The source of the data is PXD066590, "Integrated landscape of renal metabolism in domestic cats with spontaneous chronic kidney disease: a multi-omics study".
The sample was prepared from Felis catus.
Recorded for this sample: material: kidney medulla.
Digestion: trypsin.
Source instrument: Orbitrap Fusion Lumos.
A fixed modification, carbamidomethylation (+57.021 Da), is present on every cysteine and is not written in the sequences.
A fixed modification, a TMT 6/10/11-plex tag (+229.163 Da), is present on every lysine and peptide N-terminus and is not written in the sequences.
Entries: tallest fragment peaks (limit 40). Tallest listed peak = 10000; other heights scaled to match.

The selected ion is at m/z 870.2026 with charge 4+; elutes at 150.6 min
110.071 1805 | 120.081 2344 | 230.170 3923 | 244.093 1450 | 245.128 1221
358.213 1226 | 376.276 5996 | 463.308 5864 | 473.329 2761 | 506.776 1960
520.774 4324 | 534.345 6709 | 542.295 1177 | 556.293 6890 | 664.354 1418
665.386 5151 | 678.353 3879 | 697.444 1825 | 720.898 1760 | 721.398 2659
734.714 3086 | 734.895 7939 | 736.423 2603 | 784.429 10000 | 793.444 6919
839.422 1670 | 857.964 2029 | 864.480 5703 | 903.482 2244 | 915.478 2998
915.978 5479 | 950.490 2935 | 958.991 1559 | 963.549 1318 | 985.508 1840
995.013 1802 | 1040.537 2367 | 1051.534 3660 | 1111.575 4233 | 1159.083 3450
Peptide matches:
* VSMELGGHAPFIVFDSANVDQAVAGAMASK | 0.99
Theoretical neutral mass: 3476.7838 Da | Precursor error: -0.7 ppm | Matched intensity: 81% | Species: Felis catus
Peak labels:
110.071 1805 immonium H | 120.081 2344 immonium F | 230.170 3923 intact tag | 244.093 1450 internal DQ | 245.128 1221 internal PF
358.213 1226 internal PFI | 376.276 5996 y1+ | 463.308 5864 y2+ | 473.329 2761 ? | 506.776 1960 ?
520.774 4324 b8++ | 534.345 6709 y3+ | 542.295 1177 ? | 556.293 6890 b9++ | 664.354 1418 ?
665.386 5151 y4+ | 678.353 3879 b11++ | 697.444 1825 ? | 720.898 1760 ? | 721.398 2659 ?
734.714 3086 ? | 734.895 7939 b12++ | 736.423 2603 y5+ | 784.429 10000 b13++ | 793.444 6919 y6+
839.422 1670 ? | 857.964 2029 b14++ | 864.480 5703 y7+ | 903.482 2244 b7+ | 915.478 2998 b15++
915.978 5479 b15++ M+1 | 950.490 2935 ? | 958.991 1559 b16++ | 963.549 1318 y8+ | 985.508 1840 b17-H2O++
995.013 1802 ? | 1040.537 2367 b8+ | 1051.534 3660 b18++ | 1111.575 4233 b9+ | 1159.083 3450 ?